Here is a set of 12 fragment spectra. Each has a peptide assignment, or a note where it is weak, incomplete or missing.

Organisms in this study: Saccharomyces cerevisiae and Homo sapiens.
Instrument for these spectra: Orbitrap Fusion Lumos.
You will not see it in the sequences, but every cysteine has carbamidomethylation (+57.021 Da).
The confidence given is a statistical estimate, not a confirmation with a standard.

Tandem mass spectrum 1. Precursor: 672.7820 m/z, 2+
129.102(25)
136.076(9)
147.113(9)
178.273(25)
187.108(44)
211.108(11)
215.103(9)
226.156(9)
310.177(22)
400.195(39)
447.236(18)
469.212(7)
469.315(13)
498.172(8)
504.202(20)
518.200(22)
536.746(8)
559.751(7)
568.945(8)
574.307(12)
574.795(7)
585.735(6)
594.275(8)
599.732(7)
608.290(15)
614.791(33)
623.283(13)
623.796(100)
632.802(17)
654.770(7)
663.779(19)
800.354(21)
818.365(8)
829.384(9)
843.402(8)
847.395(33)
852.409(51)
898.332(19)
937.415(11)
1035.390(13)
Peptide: unknown
Measured neutral mass: 1343.549 Da

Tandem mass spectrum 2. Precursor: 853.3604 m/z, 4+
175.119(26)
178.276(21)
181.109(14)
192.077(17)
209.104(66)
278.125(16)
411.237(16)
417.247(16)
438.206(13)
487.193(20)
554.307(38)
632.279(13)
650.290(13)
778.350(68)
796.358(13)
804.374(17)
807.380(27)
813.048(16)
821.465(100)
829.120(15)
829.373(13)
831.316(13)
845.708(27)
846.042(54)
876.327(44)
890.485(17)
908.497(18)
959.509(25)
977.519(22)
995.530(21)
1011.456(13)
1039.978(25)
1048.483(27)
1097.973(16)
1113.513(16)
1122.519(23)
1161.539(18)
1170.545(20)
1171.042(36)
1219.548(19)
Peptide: no confident match
Measured neutral mass: 3409.412 Da

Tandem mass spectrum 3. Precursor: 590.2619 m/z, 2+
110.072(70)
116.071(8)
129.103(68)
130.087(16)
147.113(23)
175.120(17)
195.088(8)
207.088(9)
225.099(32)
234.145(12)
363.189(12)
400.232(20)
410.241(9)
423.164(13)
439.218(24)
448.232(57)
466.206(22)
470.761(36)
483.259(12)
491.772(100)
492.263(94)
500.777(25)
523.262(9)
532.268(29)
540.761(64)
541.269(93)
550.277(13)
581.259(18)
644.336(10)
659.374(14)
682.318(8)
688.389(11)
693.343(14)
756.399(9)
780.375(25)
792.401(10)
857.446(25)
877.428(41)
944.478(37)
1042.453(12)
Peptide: HSTS[Phospho]SLSPQR
How sure: likely, 65%
Other contenders: HSTSSLS[Phospho]PQR (unlikely, 15%); HST[Phospho]SSLSPQR (unlikely, 10%); HSTSS[Phospho]LSPQR (unlikely, 5%)
Measured neutral mass: 1178.509 Da
Annotation, assuming the first: 110.072: imm. H; 175.120: y(1); 207.088: b(2)-H2O; 225.099: b(2); 400.232: y(3); 541.269: precursor-H3PO4^2+; 581.259: precursor-H2O^2+; 682.318: b(7)-H3PO4; 756.399: y(7)-H3PO4; 857.446: y(8)-H3PO4; 944.478: y(9)-H3PO4; 1042.453: y(9)

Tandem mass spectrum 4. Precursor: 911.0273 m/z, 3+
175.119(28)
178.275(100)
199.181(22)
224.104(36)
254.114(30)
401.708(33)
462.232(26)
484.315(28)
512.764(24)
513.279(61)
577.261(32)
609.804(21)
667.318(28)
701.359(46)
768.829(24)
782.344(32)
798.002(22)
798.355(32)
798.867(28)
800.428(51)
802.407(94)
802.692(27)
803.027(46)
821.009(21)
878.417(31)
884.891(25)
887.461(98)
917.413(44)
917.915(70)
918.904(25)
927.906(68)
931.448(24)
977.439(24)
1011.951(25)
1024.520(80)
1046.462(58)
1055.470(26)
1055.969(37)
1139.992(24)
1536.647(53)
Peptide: ATS[Phospho]PSSS[Phospho]VSGDFDDGHHSVSTPGPSR
How sure: possible, 50%
Other contenders: ATSPS[Phospho]SS[Phospho]VSGDFDDGHHSVSTPGPSR (unlikely, 15%); AT[Phospho]SPSSS[Phospho]VSGDFDDGHHSVSTPGPSR (unlikely, 10%); ATS[Phospho]PSS[Phospho]SVSGDFDDGHHSVSTPGPSR (unlikely, 5%)
Measured neutral mass: 2730.060 Da
Annotation, assuming the first: 175.119: y(1); 512.764: y(10)^2+; 513.279: y(5); 609.804: y(12)^2+; 667.318: y(13)^2+; 701.359: y(7); 798.002: y(23)^3+; 800.428: y(8); 887.461: y(9); 918.904: y(18)-H2O^2+; 927.906: y(18)^2+; 977.439: y(19)^2+; 1011.951: y(20)-H3PO4^2+; 1024.520: y(10); 1055.470: y(21)-H3PO4^2+; 1055.969: y(21)-H3PO4^2+ isotope

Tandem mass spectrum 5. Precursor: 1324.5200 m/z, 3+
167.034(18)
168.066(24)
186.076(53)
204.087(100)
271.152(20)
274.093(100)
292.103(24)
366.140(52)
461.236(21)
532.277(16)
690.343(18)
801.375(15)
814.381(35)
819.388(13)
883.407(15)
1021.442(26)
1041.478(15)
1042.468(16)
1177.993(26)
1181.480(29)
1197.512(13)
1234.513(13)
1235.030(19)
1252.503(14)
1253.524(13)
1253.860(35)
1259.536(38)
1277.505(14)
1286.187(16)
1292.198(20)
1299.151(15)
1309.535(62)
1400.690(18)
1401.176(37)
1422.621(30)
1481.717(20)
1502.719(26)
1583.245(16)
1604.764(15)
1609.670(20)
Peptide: unidentified
Measured neutral mass: 3970.538 Da

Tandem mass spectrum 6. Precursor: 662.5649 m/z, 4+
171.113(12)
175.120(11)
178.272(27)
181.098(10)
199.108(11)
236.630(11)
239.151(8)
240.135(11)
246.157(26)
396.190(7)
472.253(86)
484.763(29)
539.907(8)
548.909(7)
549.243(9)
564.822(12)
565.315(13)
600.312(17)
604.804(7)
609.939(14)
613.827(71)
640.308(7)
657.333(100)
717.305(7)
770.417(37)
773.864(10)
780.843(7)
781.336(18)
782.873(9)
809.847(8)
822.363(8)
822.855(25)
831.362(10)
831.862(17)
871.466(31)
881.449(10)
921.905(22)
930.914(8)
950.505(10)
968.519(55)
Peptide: no peptide assigned
Measured neutral mass: 2646.230 Da

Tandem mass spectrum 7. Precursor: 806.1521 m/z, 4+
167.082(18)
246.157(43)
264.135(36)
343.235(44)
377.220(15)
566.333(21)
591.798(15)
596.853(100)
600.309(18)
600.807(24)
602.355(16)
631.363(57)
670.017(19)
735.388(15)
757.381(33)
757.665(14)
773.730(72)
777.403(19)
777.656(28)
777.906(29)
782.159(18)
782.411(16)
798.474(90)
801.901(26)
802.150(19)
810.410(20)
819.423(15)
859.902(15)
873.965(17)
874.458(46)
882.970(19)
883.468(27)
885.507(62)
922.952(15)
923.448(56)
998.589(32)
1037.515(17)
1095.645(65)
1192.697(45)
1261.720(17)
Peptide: none found
Measured neutral mass: 3220.579 Da

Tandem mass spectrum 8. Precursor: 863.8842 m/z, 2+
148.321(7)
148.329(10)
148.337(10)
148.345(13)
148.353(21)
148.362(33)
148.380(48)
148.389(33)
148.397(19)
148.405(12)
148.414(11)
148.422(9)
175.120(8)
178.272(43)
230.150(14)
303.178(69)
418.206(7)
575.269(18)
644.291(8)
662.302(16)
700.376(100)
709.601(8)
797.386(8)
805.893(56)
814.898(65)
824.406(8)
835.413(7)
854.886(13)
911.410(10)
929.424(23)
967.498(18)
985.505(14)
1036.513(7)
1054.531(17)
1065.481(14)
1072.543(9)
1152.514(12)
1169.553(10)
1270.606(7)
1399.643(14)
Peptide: TKETDSPST[Phospho]PGKDQR
How sure: likely, 80%
Other contenders: TKETDSPS[Phospho]TPGKDQR (unlikely, 15%)
Measured neutral mass: 1725.754 Da
Annotation, assuming the first: 175.120: y(1); 230.150: b(2); 303.178: y(2); 418.206: y(3); 575.269: b(5); 644.291: b(6)-H2O; 662.302: b(6); 700.376: y(6); 814.898: precursor-H3PO4^2+; 854.886: precursor-H2O^2+; 929.424: b(9)-H3PO4; 967.498: y(9)-H3PO4; 1054.531: y(10)-H3PO4; 1065.481: y(9); 1152.514: y(10); 1169.553: y(11)-H3PO4; 1270.606: y(12)-H3PO4; 1399.643: y(13)-H3PO4

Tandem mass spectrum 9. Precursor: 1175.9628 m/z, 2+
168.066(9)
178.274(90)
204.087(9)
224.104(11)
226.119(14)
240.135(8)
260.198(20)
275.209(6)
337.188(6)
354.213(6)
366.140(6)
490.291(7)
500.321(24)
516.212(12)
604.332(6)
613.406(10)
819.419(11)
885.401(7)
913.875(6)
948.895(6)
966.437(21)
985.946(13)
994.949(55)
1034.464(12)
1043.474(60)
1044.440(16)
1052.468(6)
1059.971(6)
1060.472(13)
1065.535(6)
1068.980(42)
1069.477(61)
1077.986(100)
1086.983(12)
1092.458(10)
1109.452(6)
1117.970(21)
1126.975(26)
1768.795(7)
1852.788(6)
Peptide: S[Phospho]PGYES[Phospho]ESSRYESQNTELK
How sure: unlikely, 35%
Other contenders: S[Phospho]PGYESES[Phospho]SRYESQNTELK (unlikely, 30%); S[Phospho]PGYESESS[Phospho]RYESQNTELK (unlikely, 30%)
Measured neutral mass: 2349.911 Da
Annotation, assuming the first: 224.104: b(3)-H3PO4; 260.198: y(2); 490.291: y(4); 516.212: b(5)-H3PO4; 604.332: y(5); 819.419: y(7); 966.437: y(16)-H3PO4^2+; 994.949: y(17)-H3PO4^2+; 1043.474: y(18)-H3PO4^2+; 1092.458: y(18)^2+; 1126.975: precursor-H3PO4^2+; 1768.795: y(15)-H3PO4

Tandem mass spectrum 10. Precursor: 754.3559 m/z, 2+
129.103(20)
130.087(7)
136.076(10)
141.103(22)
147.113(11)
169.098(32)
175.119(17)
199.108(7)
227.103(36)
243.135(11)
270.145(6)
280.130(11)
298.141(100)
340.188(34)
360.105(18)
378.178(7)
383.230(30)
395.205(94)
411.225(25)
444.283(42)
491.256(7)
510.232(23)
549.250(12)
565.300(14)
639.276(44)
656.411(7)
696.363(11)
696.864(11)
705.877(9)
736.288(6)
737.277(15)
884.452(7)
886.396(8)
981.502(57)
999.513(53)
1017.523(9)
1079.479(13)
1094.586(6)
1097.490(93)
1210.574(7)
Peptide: unidentified
Measured neutral mass: 1506.697 Da

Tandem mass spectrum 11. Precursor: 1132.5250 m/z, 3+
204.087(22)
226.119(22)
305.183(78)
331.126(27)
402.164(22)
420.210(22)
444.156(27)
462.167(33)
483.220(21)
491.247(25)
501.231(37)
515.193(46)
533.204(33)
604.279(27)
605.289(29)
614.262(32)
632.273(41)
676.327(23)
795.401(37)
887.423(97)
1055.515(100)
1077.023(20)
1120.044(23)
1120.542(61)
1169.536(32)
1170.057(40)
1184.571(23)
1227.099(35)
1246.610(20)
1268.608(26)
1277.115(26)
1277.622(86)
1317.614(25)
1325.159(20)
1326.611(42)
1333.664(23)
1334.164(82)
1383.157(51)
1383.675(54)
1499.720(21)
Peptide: unknown
Measured neutral mass: 3394.553 Da

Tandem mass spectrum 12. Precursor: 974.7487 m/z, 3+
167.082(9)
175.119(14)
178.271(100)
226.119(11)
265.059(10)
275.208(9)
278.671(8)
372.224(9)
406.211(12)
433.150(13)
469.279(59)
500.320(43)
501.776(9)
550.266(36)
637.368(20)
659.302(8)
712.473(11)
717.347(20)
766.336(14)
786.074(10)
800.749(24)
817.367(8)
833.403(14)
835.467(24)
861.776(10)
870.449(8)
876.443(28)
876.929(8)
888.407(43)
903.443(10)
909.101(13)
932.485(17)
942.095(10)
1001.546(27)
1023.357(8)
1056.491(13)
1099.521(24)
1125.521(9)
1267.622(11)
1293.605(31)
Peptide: no peptide assigned
Measured neutral mass: 2921.224 Da